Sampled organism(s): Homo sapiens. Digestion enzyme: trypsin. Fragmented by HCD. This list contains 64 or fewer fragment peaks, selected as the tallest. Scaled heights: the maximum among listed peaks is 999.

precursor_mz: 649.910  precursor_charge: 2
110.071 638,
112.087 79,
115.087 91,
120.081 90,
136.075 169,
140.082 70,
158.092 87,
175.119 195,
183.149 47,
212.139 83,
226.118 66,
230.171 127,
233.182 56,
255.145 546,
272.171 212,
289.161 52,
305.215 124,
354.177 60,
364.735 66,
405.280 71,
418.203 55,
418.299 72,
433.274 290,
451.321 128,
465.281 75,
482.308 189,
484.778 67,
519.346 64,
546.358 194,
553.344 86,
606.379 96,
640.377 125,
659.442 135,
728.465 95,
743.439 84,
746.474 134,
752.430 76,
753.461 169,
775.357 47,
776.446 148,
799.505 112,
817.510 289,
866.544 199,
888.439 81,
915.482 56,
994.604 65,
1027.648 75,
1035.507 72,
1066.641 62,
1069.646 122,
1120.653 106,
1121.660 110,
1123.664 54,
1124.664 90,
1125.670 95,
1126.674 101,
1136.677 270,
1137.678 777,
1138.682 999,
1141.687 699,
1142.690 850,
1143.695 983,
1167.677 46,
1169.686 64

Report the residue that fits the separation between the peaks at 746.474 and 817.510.
Here the gap is 71.036, a match for alanine (A) with its residue mass of 71.037.

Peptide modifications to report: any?
Yes, specifically a TMTpro tag on the N-terminus.

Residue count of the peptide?
Length: 9 residues.

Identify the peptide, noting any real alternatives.
[TMTpro]-QILSAPLPR (99%)

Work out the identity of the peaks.
112.09 = immonium R-NH3, 158.09 = y1-NH3, 175.12 = y1, 255.15 = y2-NH3, 272.17 = y2, 305.22 = tag ion, 405.28 = a1, 433.27 = b1, 465.28 = y4-NH3, 482.31 = y4, 546.36 = b2, 553.34 = y5, 640.38 = y6, 659.44 = b3, 728.47 = b4-H2O, 746.47 = b4, 753.46 = y7, 799.51 = b5-H2O, 817.51 = b5, 866.54 = y8, 1027.65 = b7